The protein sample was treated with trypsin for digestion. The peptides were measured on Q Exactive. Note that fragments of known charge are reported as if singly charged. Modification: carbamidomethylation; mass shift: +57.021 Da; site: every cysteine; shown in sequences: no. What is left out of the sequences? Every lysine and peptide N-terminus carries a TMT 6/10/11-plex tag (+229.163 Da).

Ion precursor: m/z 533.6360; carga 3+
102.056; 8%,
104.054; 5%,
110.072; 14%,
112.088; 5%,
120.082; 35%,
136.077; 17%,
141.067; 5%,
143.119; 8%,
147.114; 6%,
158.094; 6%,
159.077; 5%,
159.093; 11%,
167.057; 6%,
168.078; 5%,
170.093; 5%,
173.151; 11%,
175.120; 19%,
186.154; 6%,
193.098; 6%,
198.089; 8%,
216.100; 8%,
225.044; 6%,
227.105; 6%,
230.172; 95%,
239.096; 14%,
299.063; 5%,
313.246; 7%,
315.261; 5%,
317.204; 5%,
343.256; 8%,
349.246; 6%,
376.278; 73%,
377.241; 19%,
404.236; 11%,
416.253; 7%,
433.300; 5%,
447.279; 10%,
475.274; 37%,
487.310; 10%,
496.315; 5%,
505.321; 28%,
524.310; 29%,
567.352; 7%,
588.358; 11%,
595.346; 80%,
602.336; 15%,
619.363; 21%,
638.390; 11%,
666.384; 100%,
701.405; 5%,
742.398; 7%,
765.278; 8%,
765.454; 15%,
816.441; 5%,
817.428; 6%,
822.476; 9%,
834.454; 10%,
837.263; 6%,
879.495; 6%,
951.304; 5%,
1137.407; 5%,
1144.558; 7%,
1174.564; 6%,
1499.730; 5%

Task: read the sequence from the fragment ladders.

For precursor m/z 533.6360 and charge 3+: neutral mass 1597.886 Da.

Take water plus a proton (19.018) as the start and read the y series from the C-terminus:
y1 376.278: +357.260 = K(+229.16)
y2 505.321: +129.043 = E
y3 619.363: +114.042 = N
y ion 834.454: +215.091 = possibly N + T, or Q + S
Spacing between the final y ion and MH+: 764.44 = a stretch that the mass alone does not identify

From the N-terminus, the b series, with one proton (1.007) as its origin:
b1 377.241: +376.234 = F with the terminal +229.16
b2 524.310: +147.069 = F
b3 595.346: +71.036 = A
b4 666.384: +71.038 = A
b5 765.454: +99.070 = V
b6 822.476: +57.022 = G
b7 879.495: +57.019 = G

Given the precursor mass, the b ion at 879.495 and the y ion at 619.363 break bonds that are 101.04 apart: T

The matched sequence, FFAAVGGTNEK, has a theoretical mass of 1597.887 Da.

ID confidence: 99%
Identified fragments: 102.056 -> imm. E, 120.082 -> imm. F, 141.067 -> internal-GT-H2O, 159.077 -> internal-GT, 198.089 -> internal-TN-H2O, 216.100 -> internal-TN, 230.172 -> cleaved tag, 349.246 -> a1, 376.278 -> y1, 377.241 -> b1, 487.310 -> y2-H2O, 496.315 -> a2, 505.321 -> y2, 524.310 -> b2, 567.352 -> a3, 595.346 -> b3, 602.336 -> y3-NH3, 619.363 -> y3, 638.390 -> a4, 666.384 -> b4, 765.454 -> b5, 816.441 -> y6-H2O, 817.428 -> y6-NH3, 822.476 -> b6, 834.454 -> y6, 879.495 -> b7